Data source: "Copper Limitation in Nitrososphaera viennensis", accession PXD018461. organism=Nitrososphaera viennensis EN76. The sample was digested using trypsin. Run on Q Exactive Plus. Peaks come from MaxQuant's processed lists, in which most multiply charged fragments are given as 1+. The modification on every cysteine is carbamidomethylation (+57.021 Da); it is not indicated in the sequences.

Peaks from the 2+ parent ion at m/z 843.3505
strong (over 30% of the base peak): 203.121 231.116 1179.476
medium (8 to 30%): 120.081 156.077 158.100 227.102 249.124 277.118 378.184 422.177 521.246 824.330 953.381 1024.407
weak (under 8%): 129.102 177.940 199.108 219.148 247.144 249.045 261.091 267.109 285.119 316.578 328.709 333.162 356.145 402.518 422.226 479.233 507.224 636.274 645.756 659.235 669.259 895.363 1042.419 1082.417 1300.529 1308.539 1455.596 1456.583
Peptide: MVFEPEEGMDVHEH 99%
PTMs: none
Elemental formula: C72H104N18O25S2
Intensity explained: 86%
Backbone bonds with an ion: 11 of 13
Taxon: Nitrososphaera viennensis
Neutral mass: 1684.686 Da
Residues whose order the peaks leave open: M1-V2, G8-M9
Interpreted peaks:
156.077: y1
285.119: y2
422.177: y3
521.246: y4
636.274: y5
824.330: y7
953.381: y8
1082.417: y9
1179.476: y10
1455.596: y12
231.116: b2
378.184: b3
507.224: b4
267.109: y2-H2O
645.756: y11-H2O^2+
203.121: a2
479.233: a4
199.108: internal EP-CO
219.148: internal VF-CO
227.102: internal EP
247.144: internal VF
249.124: internal FE-CO
277.118: internal FE
356.145: internal EPE
659.235: internal PEEGMD
120.081: F immonium